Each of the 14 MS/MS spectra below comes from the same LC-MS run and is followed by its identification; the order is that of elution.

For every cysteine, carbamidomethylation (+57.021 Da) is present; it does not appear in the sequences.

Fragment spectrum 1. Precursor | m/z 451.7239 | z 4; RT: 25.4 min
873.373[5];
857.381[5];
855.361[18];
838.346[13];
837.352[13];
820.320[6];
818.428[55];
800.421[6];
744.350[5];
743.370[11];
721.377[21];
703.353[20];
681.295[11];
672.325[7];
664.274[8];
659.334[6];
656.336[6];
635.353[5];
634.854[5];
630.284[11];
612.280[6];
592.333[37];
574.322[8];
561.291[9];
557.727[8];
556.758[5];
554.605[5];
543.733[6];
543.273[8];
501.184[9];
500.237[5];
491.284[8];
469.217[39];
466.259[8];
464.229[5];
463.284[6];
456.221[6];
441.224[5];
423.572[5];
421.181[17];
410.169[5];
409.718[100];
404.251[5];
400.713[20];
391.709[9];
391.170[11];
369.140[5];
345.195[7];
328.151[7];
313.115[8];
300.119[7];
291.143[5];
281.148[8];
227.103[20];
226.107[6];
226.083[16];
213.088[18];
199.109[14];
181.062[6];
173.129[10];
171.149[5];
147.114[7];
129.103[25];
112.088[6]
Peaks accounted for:
404.25 → y3 +KKE
491.28 → y4 +S
592.33 → y5 +T
721.38 → y6 +E
818.43 → y7 +P
409.72 → y7(2+)
466.26 → y8(2+) +L
659.33 → y12(2+)
873.37 → b8
574.32 → y5-H2O
800.42 → y7-H2O
400.71 → y7-H2O(2+)
226.08 → b2-H2O
313.12 → b3-H2O
469.22 → b4-H2O
681.30 → b6-H2O
855.36 → b8-H2O
199.11 → internal PE-CO
213.09 → internal PD
227.10 → internal PE
300.12 → internal PDS
328.15 → internal PET
456.22 → internal SRPD
500.24 → internal PDSSL
112.09 → R-NH3 immonium
Proposed sequence: ENSRPDSSLPETSKKE (0.90)
Theoretical neutral mass: 1802.8646 Da
Backbone bonds with an ion: 7 of 15
Source protein: DNA repair protein XRCC4 (XRCC4, Q13426)
Observed mass: 1802.866 Da

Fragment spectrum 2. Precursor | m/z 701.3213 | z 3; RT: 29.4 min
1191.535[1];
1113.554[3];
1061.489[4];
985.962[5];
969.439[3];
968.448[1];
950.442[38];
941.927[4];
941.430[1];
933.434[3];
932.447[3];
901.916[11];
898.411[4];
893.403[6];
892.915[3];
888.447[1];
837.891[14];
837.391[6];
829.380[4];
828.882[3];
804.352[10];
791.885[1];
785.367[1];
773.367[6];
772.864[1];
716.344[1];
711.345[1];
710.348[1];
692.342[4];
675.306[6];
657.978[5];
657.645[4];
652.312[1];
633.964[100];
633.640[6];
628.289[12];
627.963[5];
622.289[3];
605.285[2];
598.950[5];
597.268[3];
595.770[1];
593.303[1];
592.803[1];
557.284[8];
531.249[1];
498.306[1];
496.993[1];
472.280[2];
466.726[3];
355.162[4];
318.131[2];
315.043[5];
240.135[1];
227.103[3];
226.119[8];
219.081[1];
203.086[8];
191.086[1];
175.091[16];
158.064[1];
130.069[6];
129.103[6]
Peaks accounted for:
318.13 → y3 +PDS
675.31 → y6 +NSR
804.35 → y7 +E
932.45 → y8 +K
466.73 → y8(2+)
1061.49 → y9 +E
531.25 → y9(2+)
595.77 → y10(2+) +Q[+0.9840]
652.31 → y11(2+) +L
716.34 → y12(2+) +Q
773.37 → y13(2+) +N
837.89 → y14(2+) +E
901.92 → y15(2+) +Q
950.44 → y16(2+) +P
633.96 → y16(3+)
985.96 → y17(2+) +A
657.65 → y17(3+)
203.09 → b2 +MA
892.92 → b15(2+)
828.88 → y14-H2O(2+)
829.38 → y14-NH3(2+)
893.40 → y15-NH3(2+)
941.93 → y16-NH3(2+)
175.09 → a2
355.16 → internal PQE
597.27 → internal PQENQ
710.35 → internal PQENQL
657.98 → y17(3+)+i
Proposed sequence: MAPQENQLQ[+0.9840]EKENSRPDS (0.98)
Theoretical neutral mass: 2100.9382 Da
Backbone bonds with an ion: 13 of 17
Source protein: DNA repair protein XRCC4 (XRCC4, Q13426)
Observed mass: 2100.942 Da

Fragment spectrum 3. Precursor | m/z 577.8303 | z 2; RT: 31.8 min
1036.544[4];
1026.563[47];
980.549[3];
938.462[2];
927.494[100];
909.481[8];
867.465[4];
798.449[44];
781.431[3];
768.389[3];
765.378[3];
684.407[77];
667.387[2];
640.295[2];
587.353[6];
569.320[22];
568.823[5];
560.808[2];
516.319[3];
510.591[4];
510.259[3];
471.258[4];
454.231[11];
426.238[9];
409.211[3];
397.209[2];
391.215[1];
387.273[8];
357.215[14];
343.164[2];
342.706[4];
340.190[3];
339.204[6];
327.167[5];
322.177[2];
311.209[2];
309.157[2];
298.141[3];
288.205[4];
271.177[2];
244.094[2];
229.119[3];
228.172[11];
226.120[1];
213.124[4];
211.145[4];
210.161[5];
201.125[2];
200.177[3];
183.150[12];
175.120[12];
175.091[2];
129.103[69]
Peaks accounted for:
175.12 → y1 +R
288.21 → y2 +I
387.27 → y3 +V
516.32 → y4 +E
587.35 → y5 +A
684.41 → y6 +P
342.71 → y6(2+)
798.45 → y7 +N
927.49 → y8 +E
1026.56 → y9 +V
228.17 → b2 +KV
357.22 → b3 +E
471.26 → b4 +N
768.39 → b7 +PAE
867.47 → b8 +V
980.55 → b9 +I
271.18 → y2-NH3
667.39 → y6-NH3
781.43 → y7-NH3
391.22 → y7-NH3(2+)
909.48 → y8-H2O
210.16 → b2-H2O
211.15 → b2-NH3
339.20 → b3-H2O
340.19 → b3-NH3
454.23 → b4-NH3
200.18 → a2
568.82 → parent-H2O(2+)
569.32 → parent-NH3(2+)
201.13 → internal VE-CO
229.12 → internal VE
244.09 → internal EN
298.14 → internal PAE
343.16 → internal VEN
397.21 → internal PAEV
Proposed sequence: KVENPAEVIR (0.99)
Theoretical neutral mass: 1153.6455 Da
Backbone bonds with an ion: 9 of 9
Source protein: DNA repair protein XRCC4 (XRCC4, Q13426)
Observed mass: 1153.646 Da

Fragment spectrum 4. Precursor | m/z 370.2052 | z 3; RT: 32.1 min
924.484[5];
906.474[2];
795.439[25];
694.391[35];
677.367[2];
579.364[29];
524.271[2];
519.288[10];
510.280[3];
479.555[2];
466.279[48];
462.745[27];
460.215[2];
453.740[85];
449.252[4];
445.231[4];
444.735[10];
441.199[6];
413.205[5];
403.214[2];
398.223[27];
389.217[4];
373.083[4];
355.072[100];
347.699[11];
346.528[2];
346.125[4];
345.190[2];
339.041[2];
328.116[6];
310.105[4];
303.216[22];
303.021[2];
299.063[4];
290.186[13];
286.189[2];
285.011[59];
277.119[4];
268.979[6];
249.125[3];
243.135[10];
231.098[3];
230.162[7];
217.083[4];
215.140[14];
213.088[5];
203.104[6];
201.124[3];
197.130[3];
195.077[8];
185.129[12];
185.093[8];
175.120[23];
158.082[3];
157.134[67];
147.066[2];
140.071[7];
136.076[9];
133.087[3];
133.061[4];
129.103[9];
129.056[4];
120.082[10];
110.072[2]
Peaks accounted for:
175.12 → y1 +R
303.22 → y2 +K
466.28 → y3 +Y
579.36 → y4 +L
290.19 → y4(2+)
694.39 → y5 +D
347.70 → y5(2+)
795.44 → y6 +T
398.22 → y6(2+)
924.48 → y7 +E
462.75 → y7(2+)
519.29 → y8(2+) +L
346.53 → y8(3+)
185.13 → b2 +AL
286.19 → y2-NH3
449.25 → y3-NH3
677.37 → y5-NH3
389.22 → y6-H2O(2+)
906.47 → y7-H2O
453.74 → y7-H2O(2+)
510.28 → y8-H2O(2+)
157.13 → a2
203.10 → internal ET-CO
213.09 → internal ET-H2O
215.14 → internal LE-CO
217.08 → internal TD
231.10 → internal ET
243.14 → internal LE
328.12 → internal ETD-H2O
346.13 → internal ETD
136.08 → Y immonium
Proposed sequence: ALETDLYKR (0.99)
Theoretical neutral mass: 1107.5924 Da
Backbone bonds with an ion: 8 of 8
Source protein: DNA repair protein XRCC4 (XRCC4, Q13426)
Observed mass: 1107.594 Da

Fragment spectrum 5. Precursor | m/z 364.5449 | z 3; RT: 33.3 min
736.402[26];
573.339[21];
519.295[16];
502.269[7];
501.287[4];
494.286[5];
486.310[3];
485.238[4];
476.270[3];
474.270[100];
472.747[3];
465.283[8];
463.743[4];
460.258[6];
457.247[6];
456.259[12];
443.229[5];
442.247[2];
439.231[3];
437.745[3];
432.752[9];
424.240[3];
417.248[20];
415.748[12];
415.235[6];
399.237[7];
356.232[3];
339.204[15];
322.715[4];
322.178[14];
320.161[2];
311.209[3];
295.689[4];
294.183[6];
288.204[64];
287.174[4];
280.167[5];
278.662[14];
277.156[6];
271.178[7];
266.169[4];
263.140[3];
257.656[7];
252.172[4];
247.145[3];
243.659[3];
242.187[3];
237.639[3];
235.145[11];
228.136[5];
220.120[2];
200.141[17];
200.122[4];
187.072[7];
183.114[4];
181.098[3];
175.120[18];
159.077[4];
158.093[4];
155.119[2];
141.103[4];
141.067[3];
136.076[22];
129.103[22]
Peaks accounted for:
175.12 → y1 +R
288.20 → y2 +L
417.25 → y3 +E
474.27 → y4 +G
237.64 → y4(2+)
573.34 → y5 +V
287.17 → y5(2+)
736.40 → y6 +Y
432.75 → y7(2+) +K
228.14 → b2 +[+42.0106]-KG
356.23 → b3 +K
519.30 → b4 +Y
158.09 → y1-NH3
271.18 → y2-NH3
399.24 → y3-H2O
200.12 → y3-H2O(2+)
456.26 → y4-H2O
457.25 → y4-NH3
278.66 → y5-NH3(2+)
424.24 → y7-NH3(2+)
339.20 → b3-NH3
501.29 → b4-H2O
502.27 → b4-NH3
200.14 → a2
159.08 → internal GE-CO
187.07 → internal GE
235.15 → internal YV-CO
263.14 → internal YV
320.16 → internal YVG
136.08 → Y immonium
Proposed sequence: [+42.0106]-KGKYVGELR (0.99)
Theoretical neutral mass: 1090.6135 Da
Backbone bonds with an ion: 7 of 8
Source protein: DNA repair protein XRCC4 (XRCC4, Q13426)
Observed mass: 1090.613 Da

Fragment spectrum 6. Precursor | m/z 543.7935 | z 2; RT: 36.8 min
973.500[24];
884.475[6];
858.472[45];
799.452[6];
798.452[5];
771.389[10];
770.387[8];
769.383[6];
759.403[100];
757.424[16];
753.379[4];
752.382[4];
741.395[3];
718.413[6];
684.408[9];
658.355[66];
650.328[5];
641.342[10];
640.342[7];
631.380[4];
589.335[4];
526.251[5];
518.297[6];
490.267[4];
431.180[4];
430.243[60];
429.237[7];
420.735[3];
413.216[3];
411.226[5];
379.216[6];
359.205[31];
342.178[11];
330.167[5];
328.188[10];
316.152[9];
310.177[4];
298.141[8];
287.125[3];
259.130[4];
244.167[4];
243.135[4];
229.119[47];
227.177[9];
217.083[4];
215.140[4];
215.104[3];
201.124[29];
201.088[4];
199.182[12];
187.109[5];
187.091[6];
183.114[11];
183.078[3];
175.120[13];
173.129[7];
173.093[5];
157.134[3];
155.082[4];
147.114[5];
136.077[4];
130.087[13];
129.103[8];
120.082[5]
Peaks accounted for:
175.12 → y1 +R
359.21 → y3 +PS
430.24 → y4 +A
658.36 → y6 +DI
759.40 → y7 +T
858.47 → y8 +V
973.50 → y9 +D
229.12 → b2 +LD
328.19 → b3 +V
429.24 → b4 +T
342.18 → y3-NH3
413.22 → y4-NH3
640.34 → y6-H2O
741.40 → y7-H2O
420.74 → y8-H2O(2+)
310.18 → b3-H2O
411.23 → b4-H2O
526.25 → b5-H2O
201.12 → a2
187.11 → internal DV-CO
215.10 → internal DV
217.08 → internal TD
298.14 → internal DVT-H2O
316.15 → internal DVT
330.17 → internal TDI
431.18 → internal DVTD
Proposed sequence: LDVTDIAPSR (0.99)
Theoretical neutral mass: 1085.5717 Da
Backbone bonds with an ion: 7 of 9
Source protein: DNA repair protein XRCC4 (XRCC4, Q13426)
Observed mass: 1085.572 Da

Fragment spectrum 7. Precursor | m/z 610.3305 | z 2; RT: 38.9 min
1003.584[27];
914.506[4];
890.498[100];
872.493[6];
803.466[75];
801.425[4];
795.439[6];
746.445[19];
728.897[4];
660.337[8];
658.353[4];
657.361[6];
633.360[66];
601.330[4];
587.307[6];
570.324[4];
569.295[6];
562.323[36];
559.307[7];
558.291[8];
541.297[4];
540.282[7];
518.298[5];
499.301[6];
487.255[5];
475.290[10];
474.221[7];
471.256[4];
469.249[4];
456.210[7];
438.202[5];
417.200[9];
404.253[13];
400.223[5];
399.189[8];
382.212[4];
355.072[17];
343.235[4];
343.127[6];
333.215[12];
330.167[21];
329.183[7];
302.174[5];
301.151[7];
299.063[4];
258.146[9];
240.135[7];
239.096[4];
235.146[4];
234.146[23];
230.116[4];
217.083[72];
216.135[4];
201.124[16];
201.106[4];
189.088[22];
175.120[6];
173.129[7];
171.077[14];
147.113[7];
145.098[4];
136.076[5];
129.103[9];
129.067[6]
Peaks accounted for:
147.11 → y1 +K
234.15 → y2 +S
333.22 → y3 +V
404.25 → y4 +A
475.29 → y5 +A
562.32 → y6 +S
633.36 → y7 +A
746.45 → y8 +L
803.47 → y9 +G
890.50 → y10 +S
1003.58 → y11 +L
217.08 → b2 +TD
330.17 → b3 +L
417.20 → b4 +S
474.22 → b5 +G
587.31 → b6 +L
129.10 → y1-H2O
216.14 → y2-H2O
872.49 → y10-H2O
399.19 → b4-H2O
456.21 → b5-H2O
569.30 → b6-H2O
189.09 → a2
302.17 → a3
601.33 → parent-H2O(2+)
173.13 → internal LS-CO
201.12 → internal LS
230.12 → internal ASA
240.14 → internal LSG-H2O
258.15 → internal LSG
301.15 → internal ASAA
329.18 → internal SGLA
Proposed sequence: TDLSGLASAAVSK (0.99)
Theoretical neutral mass: 1218.6456 Da
Backbone bonds with an ion: 11 of 12
Source protein: DNA repair protein XRCC4 (XRCC4, Q13426)
Observed mass: 1218.646 Da

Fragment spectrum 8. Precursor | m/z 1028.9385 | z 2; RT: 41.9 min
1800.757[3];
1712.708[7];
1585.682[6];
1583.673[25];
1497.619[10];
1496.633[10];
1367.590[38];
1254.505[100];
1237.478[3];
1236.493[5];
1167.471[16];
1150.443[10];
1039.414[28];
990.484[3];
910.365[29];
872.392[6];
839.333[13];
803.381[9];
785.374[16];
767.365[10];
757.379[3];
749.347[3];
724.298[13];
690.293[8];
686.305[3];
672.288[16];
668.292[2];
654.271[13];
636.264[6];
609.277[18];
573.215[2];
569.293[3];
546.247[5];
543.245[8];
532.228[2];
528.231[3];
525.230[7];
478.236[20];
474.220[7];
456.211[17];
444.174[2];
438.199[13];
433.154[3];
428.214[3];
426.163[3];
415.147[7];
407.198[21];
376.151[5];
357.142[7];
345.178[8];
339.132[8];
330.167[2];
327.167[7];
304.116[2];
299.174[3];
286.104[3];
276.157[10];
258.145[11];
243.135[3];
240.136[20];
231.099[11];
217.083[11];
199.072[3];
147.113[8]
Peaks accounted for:
147.11 → y1 +K
276.16 → y2 +E
407.20 → y3 +M
478.24 → y4 +A
609.28 → y5 +M
724.30 → y6 +D
839.33 → y7 +D
910.37 → y8 +A
1039.41 → y9 +E
1167.47 → y10 +Q
1254.51 → y11 +S
1367.59 → y12 +I
1496.63 → y13 +E
1583.67 → y14 +S
1712.71 → y15 +E
258.15 → b3 +GTV
345.18 → b4 +S
474.22 → b5 +E
690.29 → b7 +SE
803.38 → b8 +I
1150.44 → y10-NH3
1236.49 → y11-H2O
1237.48 → y11-NH3
240.14 → b3-H2O
327.17 → b4-H2O
456.21 → b5-H2O
543.25 → b6-H2O
672.29 → b7-H2O
785.37 → b8-H2O
199.07 → internal SE-H2O
217.08 → internal SE
243.14 → internal EI
286.10 → internal SES-H2O
304.12 → internal SES
330.17 → internal SEI
444.17 → internal QEAD
Proposed sequence: GTVSESEISQEADDMAMEK (0.99)
Theoretical neutral mass: 2055.8613 Da
Backbone bonds with an ion: 16 of 18
Source protein: DNA repair protein XRCC4 (XRCC4, Q13426)
Observed mass: 2055.862 Da

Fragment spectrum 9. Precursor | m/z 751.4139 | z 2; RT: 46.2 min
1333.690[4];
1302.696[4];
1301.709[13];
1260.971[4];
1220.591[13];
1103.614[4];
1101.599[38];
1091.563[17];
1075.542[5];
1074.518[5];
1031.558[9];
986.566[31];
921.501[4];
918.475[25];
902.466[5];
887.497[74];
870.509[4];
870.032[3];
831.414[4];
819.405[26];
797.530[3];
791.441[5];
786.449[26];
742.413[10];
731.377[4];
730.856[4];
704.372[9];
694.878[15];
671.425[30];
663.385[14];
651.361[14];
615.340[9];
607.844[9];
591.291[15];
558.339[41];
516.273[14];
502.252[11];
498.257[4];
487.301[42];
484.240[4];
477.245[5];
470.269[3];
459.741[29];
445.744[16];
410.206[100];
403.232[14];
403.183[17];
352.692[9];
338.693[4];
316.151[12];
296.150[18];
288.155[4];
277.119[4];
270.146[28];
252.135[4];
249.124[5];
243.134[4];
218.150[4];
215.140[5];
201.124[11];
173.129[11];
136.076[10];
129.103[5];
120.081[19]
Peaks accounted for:
487.30 → y4
558.34 → y5 +A
671.43 → y6 +I
786.45 → y7 +D
887.50 → y8 +T
986.57 → y9 +V
1101.60 → y10 +D
607.84 → y11(2+) +L
1301.71 → y12 +S
651.36 → y12(2+)
694.88 → y13(2+) +S
201.12 → b2 +IS
288.16 → b3 +S
516.27 → b5 +LD
615.34 → b6 +V
831.41 → b8 +TD
129.10 → y1-H2O
470.27 → y4-NH3
270.15 → b3-H2O
498.26 → b5-H2O
173.13 → a2
742.41 → parent-H2O(2+)
316.15 → internal SLD
403.18 → internal SSLD
Proposed sequence: ISSLDVTDIAPSRK (0.99)
Theoretical neutral mass: 1500.8148 Da
Backbone bonds with an ion: 10 of 13
Source protein: DNA repair protein XRCC4 (XRCC4, Q13426)
Observed mass: 1500.813 Da

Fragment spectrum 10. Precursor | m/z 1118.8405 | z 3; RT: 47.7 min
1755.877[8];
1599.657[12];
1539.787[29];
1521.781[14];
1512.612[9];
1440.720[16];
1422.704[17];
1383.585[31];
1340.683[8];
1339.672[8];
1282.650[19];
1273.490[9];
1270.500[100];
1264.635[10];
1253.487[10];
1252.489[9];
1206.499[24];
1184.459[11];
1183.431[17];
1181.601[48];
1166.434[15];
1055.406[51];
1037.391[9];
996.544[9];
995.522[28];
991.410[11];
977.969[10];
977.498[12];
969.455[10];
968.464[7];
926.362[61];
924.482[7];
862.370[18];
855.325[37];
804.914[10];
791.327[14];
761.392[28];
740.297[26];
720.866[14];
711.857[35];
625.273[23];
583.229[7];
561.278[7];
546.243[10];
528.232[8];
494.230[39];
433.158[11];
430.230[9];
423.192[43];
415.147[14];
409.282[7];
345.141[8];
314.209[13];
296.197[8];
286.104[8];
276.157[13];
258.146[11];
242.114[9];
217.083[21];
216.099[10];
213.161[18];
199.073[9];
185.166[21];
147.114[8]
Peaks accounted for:
147.11 → y1 +K
276.16 → y2 +E
423.19 → y3 +M[+15.9949]
494.23 → y4 +A
625.27 → y5 +M
740.30 → y6 +D
855.33 → y7 +D
926.36 → y8 +A
1055.41 → y9 +E
1270.50 → y11 +SQ
1383.59 → y12 +I
1599.66 → y14 +SE
213.16 → b2 +VI
314.21 → b3 +T
924.48 → b9
995.52 → b10 +A
1181.60 → b11 +W
1282.65 → b12 +T
1339.67 → b13 +G
1440.72 → b14 +T
720.87 → b14(2+)
1539.79 → b15 +V
1755.88 → b17 +SE
258.15 → y2-H2O
430.23 → y4-CH4SO
862.37 → y8-CH4SO
991.41 → y9-CH4SO
1037.39 → y9-H2O
1166.43 → y10-NH3
583.23 → y10-H2O(2+)
1206.50 → y11-CH4SO
1252.49 → y11-H2O
791.33 → y14-H2O(2+)
296.20 → b3-H2O
409.28 → b4-H2O
1264.64 → b12-H2O
1422.70 → b14-H2O
711.86 → b14-H2O(2+)
1521.78 → b15-H2O
761.39 → b15-H2O(2+)
804.91 → b16-H2O(2+)
185.17 → a2
199.07 → internal TD-H2O
216.10 → internal SQ
217.08 → internal TD
345.14 → internal SQE
433.16 → internal SESE
1253.49 → y11-H2O+i
1340.68 → b13+i
Proposed sequence: VITLTDGHSAWTGTVSESEISQEADDMAM[+15.9949]EK (0.98)
Theoretical neutral mass: 3353.4915 Da
Backbone bonds with an ion: 21 of 30
Source protein: DNA repair protein XRCC4 (XRCC4, Q13426)
Observed mass: 3353.500 Da

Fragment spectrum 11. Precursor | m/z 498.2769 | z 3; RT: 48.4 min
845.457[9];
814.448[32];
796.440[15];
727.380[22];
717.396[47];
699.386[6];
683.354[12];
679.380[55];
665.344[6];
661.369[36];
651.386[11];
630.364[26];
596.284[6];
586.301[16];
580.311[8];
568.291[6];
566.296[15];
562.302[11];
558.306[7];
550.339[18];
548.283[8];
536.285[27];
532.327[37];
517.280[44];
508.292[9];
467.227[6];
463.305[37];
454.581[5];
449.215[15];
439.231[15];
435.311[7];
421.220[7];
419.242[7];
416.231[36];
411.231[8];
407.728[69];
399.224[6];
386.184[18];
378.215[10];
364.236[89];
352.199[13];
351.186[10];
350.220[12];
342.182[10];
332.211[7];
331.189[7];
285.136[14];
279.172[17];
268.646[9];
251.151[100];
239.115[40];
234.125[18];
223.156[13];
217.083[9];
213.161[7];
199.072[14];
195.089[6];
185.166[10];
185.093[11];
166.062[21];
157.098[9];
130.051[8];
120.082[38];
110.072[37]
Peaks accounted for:
279.17 → y2 +FL
416.23 → y3 +H
517.28 → y4 +T
630.36 → y5 +I
717.40 → y6 +S
814.45 → y7 +P
407.73 → y7(2+)
251.15 → b2 +IH
364.24 → b3 +L
463.31 → b4 +V
550.34 → b5 +S
679.38 → b6 +E
699.39 → y6-H2O
796.44 → y7-H2O
532.33 → b5-H2O
661.37 → b6-H2O
331.19 → b6-H2O(2+)
845.46 → b8-H2O
223.16 → a2
435.31 → a4
651.39 → a6
157.10 → internal PS-CO
185.09 → internal PS
185.17 → internal LV-CO
199.07 → internal SE-H2O
213.16 → internal LV
217.08 → internal SE
239.12 → internal TH
285.14 → internal HF
350.22 → internal HLV
352.20 → internal ITH
386.18 → internal THF
399.22 → internal PSIT
439.23 → internal SITH
536.29 → internal PSITH
683.35 → internal PSITHF
110.07 → H immonium
120.08 → F immonium
Proposed sequence: IHLVSEPSITHFL (0.99)
Theoretical neutral mass: 1491.8086 Da
Backbone bonds with an ion: 10 of 12
Source protein: DNA repair protein XRCC4 (XRCC4, Q13426)
Observed mass: 1491.809 Da

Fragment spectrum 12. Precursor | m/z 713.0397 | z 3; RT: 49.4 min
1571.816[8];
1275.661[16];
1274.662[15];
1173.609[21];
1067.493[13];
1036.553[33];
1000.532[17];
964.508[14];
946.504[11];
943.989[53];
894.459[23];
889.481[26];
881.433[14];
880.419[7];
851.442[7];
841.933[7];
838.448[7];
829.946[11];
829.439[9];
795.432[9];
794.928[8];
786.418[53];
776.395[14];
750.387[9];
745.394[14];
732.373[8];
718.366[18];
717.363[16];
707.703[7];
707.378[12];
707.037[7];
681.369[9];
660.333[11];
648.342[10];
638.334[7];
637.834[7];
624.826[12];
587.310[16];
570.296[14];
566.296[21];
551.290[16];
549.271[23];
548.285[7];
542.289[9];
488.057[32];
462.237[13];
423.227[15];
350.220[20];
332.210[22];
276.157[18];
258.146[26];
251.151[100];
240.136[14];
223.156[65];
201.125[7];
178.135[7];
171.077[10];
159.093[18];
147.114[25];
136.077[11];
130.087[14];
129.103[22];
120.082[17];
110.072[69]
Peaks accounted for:
147.11 → y1 +K
276.16 → y2 +E
462.24 → y3 +W
549.27 → y4 +S
648.34 → y5 +V
776.40 → y6 +Q
889.48 → y7 +L
1036.55 → y8 +F
1173.61 → y9 +H
587.31 → y9(2+)
1274.66 → y10 +T
637.83 → y10(2+)
1571.82 → y13 +PSI
786.42 → y13(2+)
894.46 → y15(2+) +SE
943.99 → y16(2+) +V
1000.53 → y17(2+) +L
251.15 → b2 +HL
350.22 → b3 +V
566.30 → b5 +SE
750.39 → b7 +PS
964.51 → b9 +IT
551.29 → b10(2+) +H
624.83 → b11(2+) +F
681.37 → b12(2+) +L
745.39 → b13(2+) +Q
794.93 → b14(2+) +V
838.45 → b15(2+) +S
129.10 → y1-H2O
130.09 → y1-NH3
258.15 → y2-H2O
841.93 → y14-H2O(2+)
332.21 → b3-H2O
548.29 → b5-H2O
732.37 → b7-H2O
423.23 → b8-H2O(2+)
946.50 → b9-H2O
542.29 → b10-H2O(2+)
829.44 → b15-H2O(2+)
223.16 → a2
707.04 → parent-H2O(3+)
201.13 → internal SI
110.07 → H immonium
120.08 → F immonium
159.09 → W immonium
638.33 → y10(2+)+i
707.38 → parent-H2O(3+)+i
795.43 → b14(2+)+i
829.95 → b15-H2O(2+)+i
1275.66 → y10+i
Proposed sequence: HLVSEPSITHFLQVSWEK (0.99)
Theoretical neutral mass: 2136.1004 Da
Backbone bonds with an ion: 15 of 17
Source protein: DNA repair protein XRCC4 (XRCC4, Q13426)
Observed mass: 2136.097 Da

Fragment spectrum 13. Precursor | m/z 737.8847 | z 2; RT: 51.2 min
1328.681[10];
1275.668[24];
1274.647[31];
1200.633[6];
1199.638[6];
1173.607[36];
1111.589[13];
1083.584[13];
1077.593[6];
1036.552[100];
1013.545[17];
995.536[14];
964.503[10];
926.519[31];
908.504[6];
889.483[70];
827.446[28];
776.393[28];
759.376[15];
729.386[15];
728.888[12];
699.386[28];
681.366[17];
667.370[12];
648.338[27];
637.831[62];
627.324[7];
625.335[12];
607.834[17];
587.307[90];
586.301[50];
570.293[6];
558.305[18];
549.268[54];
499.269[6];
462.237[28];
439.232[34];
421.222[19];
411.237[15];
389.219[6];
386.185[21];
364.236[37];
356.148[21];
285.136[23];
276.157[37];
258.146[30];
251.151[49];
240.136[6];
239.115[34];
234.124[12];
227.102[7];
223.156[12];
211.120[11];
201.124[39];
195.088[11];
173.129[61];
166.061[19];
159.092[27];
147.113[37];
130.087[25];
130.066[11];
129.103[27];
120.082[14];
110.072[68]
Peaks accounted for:
147.11 → y1 +K
276.16 → y2 +E
462.24 → y3 +W
549.27 → y4 +S
648.34 → y5 +V
776.39 → y6 +Q
889.48 → y7 +L
1036.55 → y8 +F
1173.61 → y9 +H
587.31 → y9(2+)
1274.65 → y10 +T
637.83 → y10(2+)
201.12 → b2 +SI
439.23 → b4 +TH
586.30 → b5 +F
699.39 → b6 +L
827.45 → b7 +Q
926.52 → b8 +V
1013.55 → b9 +S
1199.64 → b10 +W
1328.68 → b11 +E
129.10 → y1-H2O
130.09 → y1-NH3
258.15 → y2-H2O
759.38 → y6-NH3
421.22 → b4-H2O
908.50 → b8-H2O
995.54 → b9-H2O
173.13 → a2
411.24 → a4
558.31 → a5
728.89 → parent-H2O(2+)
729.39 → parent-NH3(2+)
211.12 → internal TH-CO
239.12 → internal TH
285.14 → internal HF
386.19 → internal THF
389.22 → internal FLQ
499.27 → internal ITHF
110.07 → H immonium
120.08 → F immonium
159.09 → W immonium
1200.63 → b10+i
Proposed sequence: SITHFLQVSWEK (0.99)
Theoretical neutral mass: 1473.7616 Da
Backbone bonds with an ion: 10 of 11
Source protein: DNA repair protein XRCC4 (XRCC4, Q13426)
Observed mass: 1473.755 Da

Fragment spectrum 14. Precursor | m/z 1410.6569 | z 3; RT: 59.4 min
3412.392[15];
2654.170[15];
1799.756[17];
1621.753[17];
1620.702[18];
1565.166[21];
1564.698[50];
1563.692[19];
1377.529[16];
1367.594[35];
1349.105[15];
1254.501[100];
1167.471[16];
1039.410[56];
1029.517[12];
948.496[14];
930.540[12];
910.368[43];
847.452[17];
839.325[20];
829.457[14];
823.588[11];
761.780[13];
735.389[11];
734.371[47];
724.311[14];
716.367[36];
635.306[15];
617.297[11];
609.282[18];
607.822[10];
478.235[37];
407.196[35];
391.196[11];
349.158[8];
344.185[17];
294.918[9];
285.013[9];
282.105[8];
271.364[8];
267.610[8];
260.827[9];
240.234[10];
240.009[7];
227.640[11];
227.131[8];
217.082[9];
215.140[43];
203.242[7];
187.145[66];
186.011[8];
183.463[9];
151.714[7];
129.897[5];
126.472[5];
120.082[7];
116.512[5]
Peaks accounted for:
407.20 → y3 +MEK
478.24 → y4 +A
609.28 → y5 +M
724.31 → y6 +D
839.33 → y7 +D
910.37 → y8 +A
1039.41 → y9 +E
1167.47 → y10 +Q
1254.50 → y11 +S
1367.59 → y12 +I
1799.76 → y16
1563.69 → y29(2+)
227.64 → b4-H2O(2+)
344.19 → internal TLE
391.20 → internal SGFV
120.08 → F immonium
Proposed sequence: EKTLESGFVITLTDGHSAWTGTVSESEISQEADDMAMEK (0.90)
Theoretical neutral mass: 4228.9304 Da
Backbone bonds with an ion: 12 of 38
Source protein: DNA repair protein XRCC4 (XRCC4, Q13426)
Observed mass: 4228.949 Da

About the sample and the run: Sample organism: Homo sapiens. The technique used to fragment the peptides was HCD.